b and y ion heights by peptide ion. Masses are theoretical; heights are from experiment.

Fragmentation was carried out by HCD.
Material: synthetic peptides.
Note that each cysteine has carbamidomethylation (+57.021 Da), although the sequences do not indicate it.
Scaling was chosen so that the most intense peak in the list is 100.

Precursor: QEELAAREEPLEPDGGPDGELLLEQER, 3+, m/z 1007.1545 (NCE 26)
mz:175.119 int:6 = y1
mz:258.108 int:8 = b2
mz:304.162 int:4 = y2
mz:387.151 int:6 = b3
mz:432.220 int:12 = y3
mz:500.235 int:2 = b4
mz:528.751 int:4 = b9++
mz:561.263 int:21 = y4
mz:571.272 int:2 = b5
mz:577.278 int:4 = b10++
mz:633.820 int:4 = b11++
mz:649.833 int:19 = y11++
mz:674.347 int:28 = y5
mz:678.344 int:6 = y12++
mz:698.341 int:11 = b12++
mz:706.854 int:4 = y13++
mz:764.368 int:1 = y14++
mz:787.431 int:26 = y6
mz:798.410 int:3 = b7
mz:804.381 int:10 = b14++
mz:812.894 int:100 = y15++
mz:861.402 int:2 = b16++
mz:877.416 int:5 = y16++
mz:900.515 int:20 = y7
mz:927.453 int:3 = b8
mz:982.484 int:12 = y18++
mz:995.953 int:1 = b19++
mz:1029.557 int:5 = y8
mz:1056.496 int:28 = b9
mz:1060.474 int:3 = b20++
mz:1086.579 int:25 = y9
mz:1117.016 int:1 = b21++
mz:1173.558 int:2 = b22++
mz:1189.577 int:3 = y21++
mz:1201.606 int:4 = y10
mz:1225.096 int:5 = y22++
mz:1260.614 int:6 = y23++
mz:1266.632 int:13 = b11
mz:1298.659 int:24 = y11
mz:1317.156 int:5 = y24++
mz:1355.680 int:7 = y12
mz:1381.678 int:7 = y25++
mz:1395.675 int:61 = b12
mz:1412.702 int:17 = y13
mz:1527.729 int:7 = y14
mz:1607.755 int:4 = b14
mz:1624.781 int:31 = y15
mz:1664.776 int:2 = b15
mz:1721.798 int:4 = b16
mz:1753.824 int:2 = y16

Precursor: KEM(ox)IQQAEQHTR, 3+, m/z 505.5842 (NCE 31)
mz:175.119 int:22 = y1
mz:207.116 int:19 = y3++
mz:258.145 int:5 = b2
mz:259.636 int:2 = b4++
mz:271.146 int:11 = y4++
mz:276.167 int:38 = y2
mz:323.665 int:35 = b5++
mz:335.667 int:11 = y5++
mz:371.186 int:20 = y6++
mz:387.694 int:26 = b6++
mz:405.180 int:15 = b3
mz:413.226 int:74 = y3
mz:423.213 int:13 = b7++
mz:435.215 int:6 = y7++
mz:487.734 int:2 = b8++
mz:499.244 int:13 = y8++
mz:518.264 int:49 = b4
mz:541.284 int:99 = y4
mz:555.786 int:10 = y9++
mz:620.293 int:6 = b10++
mz:629.304 int:33 = y10++
mz:646.323 int:43 = b5
mz:670.327 int:100 = y5
mz:670.817 int:2 = b11++
mz:693.825 int:14 = y11++
mz:741.364 int:76 = y6
mz:774.381 int:27 = b6
mz:845.419 int:15 = b7
mz:869.422 int:32 = y7
mz:974.461 int:8 = b8
mz:997.481 int:9 = y8
mz:1102.520 int:3 = b9
mz:1110.565 int:4 = y9

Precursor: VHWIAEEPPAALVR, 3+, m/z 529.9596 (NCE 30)
mz:175.119 int:4 = y1
mz:237.135 int:12 = b2
mz:274.187 int:2 = y2
mz:304.171 int:1 = b5++
mz:313.703 int:25 = y6++
mz:362.229 int:100 = y7++
mz:368.692 int:1 = b6++
mz:387.271 int:4 = y3
mz:423.214 int:21 = b3
mz:433.214 int:1 = b7++
mz:458.309 int:11 = y4
mz:481.740 int:1 = b8++
mz:529.346 int:19 = y5
mz:530.267 int:1 = b9++
mz:536.298 int:11 = b4
mz:601.304 int:1 = b11++
mz:607.335 int:15 = b5
mz:626.398 int:78 = y6
mz:723.451 int:33 = y7
mz:736.378 int:22 = b6
mz:852.494 int:2 = y8
mz:865.420 int:33 = b7
mz:962.473 int:1 = b8
mz:981.536 int:1 = y9

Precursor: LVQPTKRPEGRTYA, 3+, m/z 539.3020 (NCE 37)
mz:213.160 int:9 = b2
mz:475.246 int:5 = y8++
mz:539.294 int:20 = y9++
mz:567.289 int:7 = y5
mz:589.817 int:9 = y10++
mz:638.344 int:100 = y11++
mz:702.373 int:51 = y12++
mz:751.907 int:16 = y13++
mz:793.384 int:12 = y7

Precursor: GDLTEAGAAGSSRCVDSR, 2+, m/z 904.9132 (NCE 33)
mz:175.119 int:5 = y1
mz:262.151 int:100 = y2
mz:286.140 int:2 = b3
mz:377.178 int:2 = y3
mz:387.187 int:2 = b4
mz:476.246 int:1 = y4
mz:512.235 int:1 = y9++
mz:547.754 int:1 = y10++
mz:583.273 int:1 = y11++
mz:587.267 int:1 = b6
mz:587.278 int:1 = b13++
mz:611.783 int:1 = y12++
mz:636.277 int:2 = y5
mz:644.289 int:1 = b7
mz:647.302 int:11 = y13++
mz:711.823 int:1 = y14++
mz:715.326 int:1 = b8
mz:762.347 int:3 = y15++
mz:786.363 int:1 = b9
mz:818.889 int:53 = y16++
mz:876.402 int:1 = y17++
mz:930.416 int:1 = b11
mz:1023.464 int:1 = y9
mz:1094.501 int:1 = y10
mz:1173.549 int:1 = b13
mz:1222.559 int:1 = y12
mz:1547.675 int:28 = b16
mz:1634.708 int:1 = b17

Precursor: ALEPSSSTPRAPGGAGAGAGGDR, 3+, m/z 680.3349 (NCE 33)
mz:175.119 int:6 = y1
mz:185.128 int:24 = b2
mz:314.171 int:4 = b3
mz:404.189 int:3 = y4
mz:471.723 int:1 = y12++
mz:475.226 int:2 = y5
mz:532.247 int:9 = y6
mz:585.288 int:2 = b6
mz:585.292 int:2 = y14++
mz:633.819 int:18 = y15++
mz:660.306 int:5 = y8
mz:672.320 int:1 = b7
mz:684.342 int:9 = y16++
mz:718.860 int:2 = b16++
mz:727.858 int:17 = y17++
mz:771.374 int:24 = y18++
mz:788.365 int:1 = y10
mz:814.890 int:34 = y19++
mz:845.386 int:3 = y11
mz:863.417 int:100 = y20++
mz:927.938 int:17 = y21++
mz:942.439 int:2 = y12
mz:1013.476 int:1 = y13

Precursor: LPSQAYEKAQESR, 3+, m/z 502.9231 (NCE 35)
mz:175.119 int:16 = y1
mz:211.144 int:10 = b2
mz:262.151 int:27 = y2
mz:295.648 int:3 = y5++
mz:298.176 int:3 = b3
mz:359.696 int:10 = y6++
mz:391.194 int:11 = y3
mz:424.217 int:8 = y7++
mz:497.272 int:9 = b5
mz:505.749 int:14 = y8++
mz:519.252 int:29 = y4
mz:541.267 int:39 = y9++
mz:590.289 int:44 = y5
mz:605.297 int:25 = y10++
mz:648.813 int:100 = y11++
mz:697.339 int:55 = y12++
mz:718.384 int:23 = y6
mz:847.427 int:17 = y7
mz:1010.490 int:17 = y8
mz:1081.527 int:12 = y9

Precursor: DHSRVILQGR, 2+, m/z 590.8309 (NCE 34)
mz:175.119 int:21 = y1
mz:232.140 int:2 = y2
mz:253.093 int:6 = b2
mz:354.693 int:2 = b6++
mz:360.199 int:1 = y3
mz:411.235 int:2 = b7++
mz:421.272 int:1 = y7++
mz:464.788 int:3 = y8++
mz:473.283 int:3 = y4
mz:475.264 int:4 = b8++
mz:496.226 int:2 = b4
mz:533.317 int:100 = y9++
mz:586.367 int:3 = y5
mz:685.436 int:4 = y6
mz:708.379 int:3 = b6
mz:949.521 int:2 = b8
mz:1006.543 int:2 = b9

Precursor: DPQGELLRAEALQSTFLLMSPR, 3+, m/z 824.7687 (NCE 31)
mz:175.119 int:44 = y1
mz:213.087 int:37 = b2
mz:272.172 int:31 = y2
mz:341.146 int:25 = b3
mz:359.204 int:63 = y3
mz:398.167 int:15 = b4
mz:490.244 int:88 = y4
mz:527.210 int:29 = b5
mz:555.283 int:17 = b10++
mz:590.801 int:77 = b11++
mz:603.328 int:88 = y5
mz:640.294 int:22 = b6
mz:647.344 int:37 = b12++
mz:711.373 int:55 = b13++
mz:716.412 int:100 = y6
mz:860.464 int:33 = y15++
mz:863.481 int:83 = y7
mz:909.479 int:19 = b8
mz:935.489 int:41 = b17++
mz:964.528 int:58 = y8
mz:1038.070 int:21 = y18++
mz:1051.560 int:99 = y9
mz:1066.580 int:75 = y19++
mz:1109.559 int:29 = b10
mz:1130.609 int:25 = y20++
mz:1179.619 int:71 = y10
mz:1180.596 int:99 = b11
mz:1293.680 int:54 = b12

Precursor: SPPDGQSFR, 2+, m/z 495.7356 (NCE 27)
mz:175.119 int:1 = y1
mz:185.092 int:31 = b2
mz:282.145 int:2 = b3
mz:322.187 int:1 = y2
mz:397.172 int:1 = b4
mz:403.693 int:26 = y7++
mz:409.219 int:2 = y3
mz:452.220 int:59 = y8++
mz:454.193 int:1 = b5
mz:537.278 int:1 = y4
mz:582.252 int:1 = b6
mz:594.299 int:12 = y5
mz:669.284 int:1 = b7
mz:709.326 int:9 = y6
mz:806.379 int:100 = y7
mz:816.352 int:1 = b8
mz:903.432 int:1 = y8